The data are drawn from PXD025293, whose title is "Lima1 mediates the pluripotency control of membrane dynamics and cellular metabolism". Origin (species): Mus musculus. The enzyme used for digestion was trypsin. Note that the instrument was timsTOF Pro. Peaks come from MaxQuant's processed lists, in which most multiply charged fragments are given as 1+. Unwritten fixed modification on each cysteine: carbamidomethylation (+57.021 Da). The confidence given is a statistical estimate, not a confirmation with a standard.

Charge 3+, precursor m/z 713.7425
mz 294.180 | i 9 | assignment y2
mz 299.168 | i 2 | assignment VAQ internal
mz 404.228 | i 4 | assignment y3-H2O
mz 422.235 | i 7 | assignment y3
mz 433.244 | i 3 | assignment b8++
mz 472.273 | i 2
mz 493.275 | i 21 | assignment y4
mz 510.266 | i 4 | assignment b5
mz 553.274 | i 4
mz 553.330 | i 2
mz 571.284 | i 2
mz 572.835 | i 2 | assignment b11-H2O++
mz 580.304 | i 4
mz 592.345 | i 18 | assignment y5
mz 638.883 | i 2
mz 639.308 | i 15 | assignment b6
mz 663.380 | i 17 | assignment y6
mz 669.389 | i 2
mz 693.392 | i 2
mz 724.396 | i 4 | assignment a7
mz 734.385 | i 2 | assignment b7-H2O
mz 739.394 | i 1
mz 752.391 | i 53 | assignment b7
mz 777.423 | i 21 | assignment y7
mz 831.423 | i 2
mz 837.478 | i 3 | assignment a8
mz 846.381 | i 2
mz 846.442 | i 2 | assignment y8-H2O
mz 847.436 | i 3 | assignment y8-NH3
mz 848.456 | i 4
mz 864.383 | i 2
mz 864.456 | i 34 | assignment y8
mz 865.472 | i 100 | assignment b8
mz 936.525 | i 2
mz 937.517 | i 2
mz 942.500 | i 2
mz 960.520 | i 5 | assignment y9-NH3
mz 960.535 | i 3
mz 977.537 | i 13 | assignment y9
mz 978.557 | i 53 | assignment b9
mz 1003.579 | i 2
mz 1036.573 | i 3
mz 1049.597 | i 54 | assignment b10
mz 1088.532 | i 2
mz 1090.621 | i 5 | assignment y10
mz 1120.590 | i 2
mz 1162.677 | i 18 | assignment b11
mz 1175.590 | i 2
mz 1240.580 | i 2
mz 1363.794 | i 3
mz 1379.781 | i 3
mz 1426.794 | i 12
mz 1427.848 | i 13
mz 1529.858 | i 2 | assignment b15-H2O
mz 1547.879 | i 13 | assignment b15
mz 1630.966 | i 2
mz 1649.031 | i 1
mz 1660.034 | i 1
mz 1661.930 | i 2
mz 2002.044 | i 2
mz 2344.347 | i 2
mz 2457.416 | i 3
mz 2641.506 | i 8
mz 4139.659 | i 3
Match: SVVHSEIIIALLSNAVAQFK
How sure: very strong, 99%
Alternative assignments: nothing close
Formula: C98H163N25O28 | Calculated mass: 2138.2099 Da | Precursor mass error: -2.0 ppm | Backbone bonds with an ion: 14 of 19 | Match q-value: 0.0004 | Taxon: Mus musculus | Observed mass: 2138.206 Da